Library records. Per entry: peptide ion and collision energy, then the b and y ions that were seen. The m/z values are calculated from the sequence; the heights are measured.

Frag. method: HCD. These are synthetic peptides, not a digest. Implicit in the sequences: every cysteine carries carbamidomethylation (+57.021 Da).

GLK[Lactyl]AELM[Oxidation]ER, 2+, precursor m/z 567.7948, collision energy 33
171.113 12 = b2 / 175.119 11 = y1 /
286.158 1 = b5++ / 304.162 6 = y2 /
371.229 39 = b3 / 442.266 3 = b4 /
451.197 10 = y3 / 482.742 19 = y7++ /
539.284 1 = y8++ / 564.281 22 = y4 /
571.309 1 = b5 / 693.324 47 = y5 /
764.361 100 = y6 / 964.477 30 = y7

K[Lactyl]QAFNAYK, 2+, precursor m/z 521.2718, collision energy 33
147.113 30 = y1 / 310.176 31 = y2 /
329.182 34 = b2 / 331.169 1 = b5++ /
381.213 20 = y3 / 400.219 19 = b3 /
421.214 1 = y7++ / 495.256 16 = y4 /
547.287 4 = b4 / 642.325 23 = y5 /
661.330 6 = b5 / 713.362 100 = y6 /
732.367 10 = b6 / 841.420 30 = y7 /
895.431 1 = b7

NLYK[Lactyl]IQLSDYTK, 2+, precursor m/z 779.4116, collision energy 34
147.113 26 = y1 / 228.134 71 = b2 /
248.160 26 = y2 / 391.198 51 = b3 /
411.224 28 = y3 / 526.251 21 = y4 /
591.314 15 = b4 / 613.283 49 = y5 /
665.848 4 = y10++ / 704.398 3 = b5 /
726.367 49 = y6 / 854.425 50 = y7 /
967.509 100 = y8 / 1167.626 68 = y9 /
1330.689 54 = y10

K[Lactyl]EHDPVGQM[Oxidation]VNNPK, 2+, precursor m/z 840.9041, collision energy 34
147.113 7 = y1 / 244.166 52 = y2 /
330.166 11 = b2 / 358.208 15 = y3 /
467.225 39 = b3 / 472.251 9 = y4 /
482.230 6 = b8++ / 571.320 10 = y5 /
582.252 100 = b4 / 676.325 20 = y12++ /
679.305 9 = b5 / 778.373 25 = b6 /
903.435 14 = y8 / 963.453 13 = b8 /
1002.504 6 = y9 / 1099.556 59 = y10 /
1110.488 6 = b9 / 1209.557 6 = b10 /
1214.583 15 = y11 / 1323.600 8 = b11 /
1437.643 8 = b12

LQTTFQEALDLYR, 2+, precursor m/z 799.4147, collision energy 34
175.119 100 = y1 / 242.150 84 = b2 /
338.182 13 = y2 / 343.198 12 = b3 /
451.266 54 = y3 / 504.261 12 = y8++ /
566.293 21 = y4 / 679.377 17 = y5 /
750.414 48 = y6 / 879.457 44 = y7 /
1007.516 57 = y8 / 1154.584 60 = y9 /
1255.632 51 = y10 / 1356.679 95 = y11

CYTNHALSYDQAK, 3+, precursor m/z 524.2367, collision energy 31
147.113 100 = y1 / 218.150 20 = y2 /
324.101 7 = b2 / 338.629 52 = b5++ /
346.208 17 = y3 / 374.148 19 = b6++ /
425.149 4 = b3 / 430.690 1 = b7++ /
461.235 28 = y4 / 516.759 21 = y9++ /
539.192 5 = b4 / 573.781 6 = y10++ /
624.299 37 = y5 / 624.304 37 = y11++ /
676.251 7 = b5 / 705.836 2 = y12++ /
711.331 48 = y6 / 747.288 7 = b6 /
824.415 30 = y7 / 895.452 11 = y8 /
947.404 2 = b8 / 1032.511 3 = y9 /
1110.467 1 = b9 / 1146.554 1 = y10 /
1225.494 1 = b10

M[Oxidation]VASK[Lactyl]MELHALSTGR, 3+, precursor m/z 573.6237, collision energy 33
175.119 19 = y1 / 232.140 9 = y2 /
247.111 35 = b2 / 318.148 22 = b3 /
333.188 10 = y3 / 371.204 38 = y7++ /
405.180 3 = b4 / 420.220 38 = y4 /
427.746 16 = y8++ / 489.735 4 = b8++ /
492.267 7 = y9++ / 533.304 48 = y5 /
557.787 25 = y10++ / 604.341 100 = y6 /
605.296 2 = b5 / 657.845 25 = y11++ /
701.361 55 = y12++ / 736.880 71 = y13++ /
741.400 81 = y7 / 786.414 5 = y14++ /
854.484 36 = y8 / 983.527 43 = y9 /
1114.567 38 = y10 / 1314.683 3 = y11